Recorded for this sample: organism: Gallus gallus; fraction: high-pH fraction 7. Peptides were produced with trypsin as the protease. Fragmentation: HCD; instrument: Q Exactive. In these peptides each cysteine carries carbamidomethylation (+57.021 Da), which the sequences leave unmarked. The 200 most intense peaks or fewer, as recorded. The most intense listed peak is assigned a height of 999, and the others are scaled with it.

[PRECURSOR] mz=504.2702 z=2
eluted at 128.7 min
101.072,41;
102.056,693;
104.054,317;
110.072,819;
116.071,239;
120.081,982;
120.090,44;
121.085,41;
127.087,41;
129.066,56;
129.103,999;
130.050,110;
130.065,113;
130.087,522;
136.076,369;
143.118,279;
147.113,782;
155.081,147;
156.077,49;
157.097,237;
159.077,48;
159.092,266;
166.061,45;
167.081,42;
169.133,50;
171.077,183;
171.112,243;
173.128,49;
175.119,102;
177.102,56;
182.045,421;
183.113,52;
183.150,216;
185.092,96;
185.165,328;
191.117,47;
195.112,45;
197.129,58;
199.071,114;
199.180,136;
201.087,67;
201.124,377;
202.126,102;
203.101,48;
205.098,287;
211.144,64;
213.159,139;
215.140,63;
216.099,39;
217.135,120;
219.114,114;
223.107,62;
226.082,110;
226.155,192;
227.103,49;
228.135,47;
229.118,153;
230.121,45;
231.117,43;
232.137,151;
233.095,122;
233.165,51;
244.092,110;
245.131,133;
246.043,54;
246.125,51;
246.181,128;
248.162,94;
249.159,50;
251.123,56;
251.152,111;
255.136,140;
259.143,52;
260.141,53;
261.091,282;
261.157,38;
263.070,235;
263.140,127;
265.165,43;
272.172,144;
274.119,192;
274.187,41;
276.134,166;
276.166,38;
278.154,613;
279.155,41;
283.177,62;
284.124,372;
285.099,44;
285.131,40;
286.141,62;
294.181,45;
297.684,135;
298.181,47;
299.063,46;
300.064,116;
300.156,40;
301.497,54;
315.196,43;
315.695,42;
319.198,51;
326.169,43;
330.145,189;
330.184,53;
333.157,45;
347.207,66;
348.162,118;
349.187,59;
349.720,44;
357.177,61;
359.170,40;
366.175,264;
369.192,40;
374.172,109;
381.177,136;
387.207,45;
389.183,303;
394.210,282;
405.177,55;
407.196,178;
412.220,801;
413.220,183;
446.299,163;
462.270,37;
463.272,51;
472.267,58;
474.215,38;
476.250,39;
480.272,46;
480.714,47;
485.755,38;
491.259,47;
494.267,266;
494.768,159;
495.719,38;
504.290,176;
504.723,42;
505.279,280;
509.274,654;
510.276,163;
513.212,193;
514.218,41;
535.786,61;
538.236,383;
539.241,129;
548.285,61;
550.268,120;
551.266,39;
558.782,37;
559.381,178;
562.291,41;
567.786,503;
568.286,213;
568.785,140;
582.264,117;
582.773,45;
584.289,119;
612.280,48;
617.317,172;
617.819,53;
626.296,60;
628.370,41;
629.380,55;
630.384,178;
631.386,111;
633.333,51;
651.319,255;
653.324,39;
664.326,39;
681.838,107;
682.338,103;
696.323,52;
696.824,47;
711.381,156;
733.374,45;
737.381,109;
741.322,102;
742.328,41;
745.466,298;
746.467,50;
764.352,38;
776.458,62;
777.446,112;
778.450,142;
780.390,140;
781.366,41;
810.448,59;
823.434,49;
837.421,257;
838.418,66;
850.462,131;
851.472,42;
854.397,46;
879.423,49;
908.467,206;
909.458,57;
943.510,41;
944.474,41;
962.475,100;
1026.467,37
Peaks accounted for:
y1 +K	147.113
y2 +T	248.162
y3 +A	319.198
y5 +QW	633.333
y6 +F	780.390
y7 +G	837.421
y8 +A	908.467
b2 +VA	171.112
b3 +G	228.135
y1-18	129.103
y1-17	130.087
a2	143.118
Imm-Q	101.072
Imm-F	120.081
Imm-W	159.092
Imm-F iso1	121.085
y7 iso1	838.418
Match: VAGFQWATK [0.60]